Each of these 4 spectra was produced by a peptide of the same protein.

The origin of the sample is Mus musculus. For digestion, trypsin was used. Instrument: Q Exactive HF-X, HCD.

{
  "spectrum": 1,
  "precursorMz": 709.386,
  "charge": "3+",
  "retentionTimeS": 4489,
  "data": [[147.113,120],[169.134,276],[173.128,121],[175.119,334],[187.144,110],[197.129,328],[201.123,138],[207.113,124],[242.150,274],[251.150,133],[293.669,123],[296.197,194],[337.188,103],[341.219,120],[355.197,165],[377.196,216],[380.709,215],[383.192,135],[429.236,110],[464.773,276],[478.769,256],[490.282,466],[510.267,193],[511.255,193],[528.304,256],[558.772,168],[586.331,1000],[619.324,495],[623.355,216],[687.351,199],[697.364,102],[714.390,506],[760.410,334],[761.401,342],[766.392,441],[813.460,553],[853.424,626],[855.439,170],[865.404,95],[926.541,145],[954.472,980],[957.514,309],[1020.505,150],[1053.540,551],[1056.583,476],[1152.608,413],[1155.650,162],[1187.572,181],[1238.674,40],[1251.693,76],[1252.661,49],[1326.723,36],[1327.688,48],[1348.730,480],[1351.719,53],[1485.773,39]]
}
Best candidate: QGTLQIHPVVVTSFEIAMR
Posterior probability: 99%
Fragment ions: int PV-CO (169.134) | int VT-CO (173.128) | y1 (175.119) | int PV (197.129) | int VT (201.123) | int LQ (242.150) | int IH (251.150) | int PVV (296.197) | y3 (377.196) | b7-H2O++ (380.709) | b4-NH3 (383.192) | b8-H2O++ (429.236) | b9-H2O++ (478.769) | y4 (490.282) | b5-H2O (510.267) | b5-NH3 (511.255) | b10-H2O++ (528.304) | y5 (619.324) | b6-H2O (623.355) | b7-H2O (760.410) | b7-NH3 (761.401) | y6 (766.392) | y7 (853.424) | y8 (954.472) | b9-NH3 (957.514) | y9 (1053.540) | b10-NH3 (1056.583) | y10 (1152.608) | b11-NH3 (1155.650) | y12 (1348.730)

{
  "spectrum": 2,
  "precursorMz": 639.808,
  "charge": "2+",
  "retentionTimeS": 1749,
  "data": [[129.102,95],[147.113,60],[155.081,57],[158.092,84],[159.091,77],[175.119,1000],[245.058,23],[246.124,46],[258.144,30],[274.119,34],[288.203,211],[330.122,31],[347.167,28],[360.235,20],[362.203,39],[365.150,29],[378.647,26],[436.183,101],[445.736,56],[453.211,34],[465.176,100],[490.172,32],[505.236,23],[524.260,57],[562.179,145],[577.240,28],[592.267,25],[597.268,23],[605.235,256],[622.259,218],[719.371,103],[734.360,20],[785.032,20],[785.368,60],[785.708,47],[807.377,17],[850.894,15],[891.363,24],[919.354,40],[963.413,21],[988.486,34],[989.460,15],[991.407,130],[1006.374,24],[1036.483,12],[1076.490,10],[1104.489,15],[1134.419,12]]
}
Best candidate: SWDRESTEIR
Posterior probability: 95%
Fragment ions: y1-NH3 (158.092) | imm W (159.091) | y1 (175.119) | a2 (246.124) | b2 (274.119) | y2 (288.203) | y7++ (445.736) | y6 (734.360) | a8 (963.413) | y8-NH3 (988.486) | b8 (991.407) | a9 (1076.490) | b9 (1104.489)

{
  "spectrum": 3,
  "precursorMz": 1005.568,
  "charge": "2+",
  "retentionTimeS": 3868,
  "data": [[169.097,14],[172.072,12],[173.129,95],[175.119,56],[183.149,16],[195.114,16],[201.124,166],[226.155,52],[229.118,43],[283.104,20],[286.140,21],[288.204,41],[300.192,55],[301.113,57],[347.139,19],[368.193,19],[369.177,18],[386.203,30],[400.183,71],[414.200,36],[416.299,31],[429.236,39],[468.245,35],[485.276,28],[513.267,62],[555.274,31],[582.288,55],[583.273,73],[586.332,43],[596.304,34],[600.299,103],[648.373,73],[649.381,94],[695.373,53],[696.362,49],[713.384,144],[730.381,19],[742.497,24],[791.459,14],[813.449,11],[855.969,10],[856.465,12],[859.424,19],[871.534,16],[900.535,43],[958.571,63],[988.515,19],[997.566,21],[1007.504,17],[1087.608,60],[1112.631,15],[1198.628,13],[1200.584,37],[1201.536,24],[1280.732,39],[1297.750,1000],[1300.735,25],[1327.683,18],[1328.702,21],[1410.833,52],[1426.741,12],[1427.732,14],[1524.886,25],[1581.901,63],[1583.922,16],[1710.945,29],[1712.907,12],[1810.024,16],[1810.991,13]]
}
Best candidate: TVVEGNIPIESEVNLKLR
Posterior probability: 99%
Fragment ions: int GN (172.072) | a2 (173.129) | y1 (175.119) | b2 (201.124) | int VE (229.118) | int EGN-H2O (283.104) | int VEG (286.140) | y2 (288.204) | b3 (300.192) | int EGN (301.113) | int VEGN (400.183) | int EGNI (414.200) | y3 (416.299) | b4 (429.236) | b5-H2O (468.245) | b6-H2O (582.288) | b6-NH3 (583.273) | b6 (600.299) | y11++ (649.381) | b7-H2O (695.373) | b7-NH3 (696.362) | b7 (713.384) | y6 (742.497) | y14++ (791.459) | y15++ (855.969) | y15++ isotope (856.465) | y7 (871.534) | y8 (958.571) | y9 (1087.608) | y11-NH3 (1280.732) | y11 (1297.750) | y12 (1410.833) | y13 (1524.886) | y14 (1581.901) | y15 (1710.945) | y16 (1810.024)

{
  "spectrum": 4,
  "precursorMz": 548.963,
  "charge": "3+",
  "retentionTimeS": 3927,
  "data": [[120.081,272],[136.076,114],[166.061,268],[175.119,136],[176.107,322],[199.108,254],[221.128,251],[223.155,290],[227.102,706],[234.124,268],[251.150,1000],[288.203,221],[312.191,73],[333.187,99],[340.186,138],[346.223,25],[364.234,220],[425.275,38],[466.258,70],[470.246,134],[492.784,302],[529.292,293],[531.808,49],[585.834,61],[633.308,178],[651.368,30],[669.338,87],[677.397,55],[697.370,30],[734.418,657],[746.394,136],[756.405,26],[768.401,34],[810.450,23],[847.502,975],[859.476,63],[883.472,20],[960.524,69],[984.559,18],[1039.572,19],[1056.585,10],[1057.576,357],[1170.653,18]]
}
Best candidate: FTPEIPTLLYHGTR
Posterior probability: 99%
Fragment ions: imm F (120.081) | imm Y (136.076) | y1 (175.119) | a2 (221.128) | int IPT (312.191) | y3 (333.187) | int PEI (340.186) | int IPTL (425.275) | y12+++ (466.258) | y4 (470.246) | y9++ (529.292) | y10++ (585.834) | y5 (633.308) | int PEIPTL (651.368) | y6 (746.394) | y7 (859.476) | y8 (960.524) | y9-H2O (1039.572) | y9 (1057.576) | y10 (1170.653)
Probable second peptide in the scan: LHLGFIEIR, charge 2, m/z 549.33; its peaks: b2 (251.150) | y2 (288.203) | b3 (364.234) | y5 (677.397) | y6 (734.418) | b7 (810.450) | y7 (847.502) | y8 (984.559)

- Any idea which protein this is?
  Lymphocyte-specific helicase (Hells, Q60848).

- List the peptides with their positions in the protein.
  SWDRESTEIR (39-48), FTPEIPTLLYHGTR (276-289), QGTLQIHPVVVTSFEIAMR (303-321), TVVEGNIPIESEVNLKLR (527-544).

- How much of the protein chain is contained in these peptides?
  7% of the protein: 61 of 821 residues.